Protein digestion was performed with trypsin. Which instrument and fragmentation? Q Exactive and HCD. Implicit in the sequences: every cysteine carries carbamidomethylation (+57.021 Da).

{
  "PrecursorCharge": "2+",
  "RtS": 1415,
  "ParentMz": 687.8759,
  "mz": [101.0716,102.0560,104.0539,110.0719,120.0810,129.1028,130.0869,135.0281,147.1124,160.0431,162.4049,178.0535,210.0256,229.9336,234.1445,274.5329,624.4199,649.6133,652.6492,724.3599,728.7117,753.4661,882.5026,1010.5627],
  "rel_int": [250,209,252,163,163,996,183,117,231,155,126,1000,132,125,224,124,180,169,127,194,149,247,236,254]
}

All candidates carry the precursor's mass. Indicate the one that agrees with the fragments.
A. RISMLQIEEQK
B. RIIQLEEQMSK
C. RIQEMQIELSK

Selected: B, RIIQLEEQMSK.

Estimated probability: 99%
Peak labels:
y1-18: 129.1028
b8: 1010.5627
immonium M: 104.0539
immonium Q: 101.0716
b6: 753.4661
b7: 882.5026
y1: 147.1124
y2: 234.1445
immonium E: 102.0560
y1-17: 130.0869
b5: 624.4199